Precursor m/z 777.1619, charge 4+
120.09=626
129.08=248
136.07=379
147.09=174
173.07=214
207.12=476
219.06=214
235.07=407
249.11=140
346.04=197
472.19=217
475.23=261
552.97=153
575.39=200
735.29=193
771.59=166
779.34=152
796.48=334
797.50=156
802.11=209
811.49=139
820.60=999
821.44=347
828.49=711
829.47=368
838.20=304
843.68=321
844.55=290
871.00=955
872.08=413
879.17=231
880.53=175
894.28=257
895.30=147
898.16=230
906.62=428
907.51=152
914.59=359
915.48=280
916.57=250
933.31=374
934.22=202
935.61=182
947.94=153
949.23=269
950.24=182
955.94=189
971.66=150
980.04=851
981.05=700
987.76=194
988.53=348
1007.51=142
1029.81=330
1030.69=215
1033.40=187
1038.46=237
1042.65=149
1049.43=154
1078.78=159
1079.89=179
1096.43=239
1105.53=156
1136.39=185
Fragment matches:
120.09  imm(F)
129.08  y1-H2O+
136.07  imm(Y)
147.09  y1+
207.12  a2+
235.07  b2+
552.97  y10++
820.60  y15++
871.00  y16++
906.62  y17++
933.31  b18++
949.23  b9+
950.24  b9+ isotope
980.04  y18++
1029.81  y19++
1033.40  y9+
Candidates:
#1 AYIDNPGAM(ox)VVFATPGMLHAGLSLQIFKK: fairly high, 95%
Mods: oxidation on M9 | Chemical formula: C143H225N35O38S2 | Theoretical neutral mass: 3104.6191 Da | Matched intensity: 38% | Bonds covered: 11 of 28 | Protein: Integrator complex subunit 11 (IntS11, Q9VAH9) | Protein positions: 311-339

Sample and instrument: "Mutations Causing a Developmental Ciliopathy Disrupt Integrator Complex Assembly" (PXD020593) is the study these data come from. The study covers Drosophila melanogaster and Homo sapiens. The protease used was trypsin. Analysis was carried out on Orbitrap Fusion. Fragment m/z values are accurate only to about 0.5.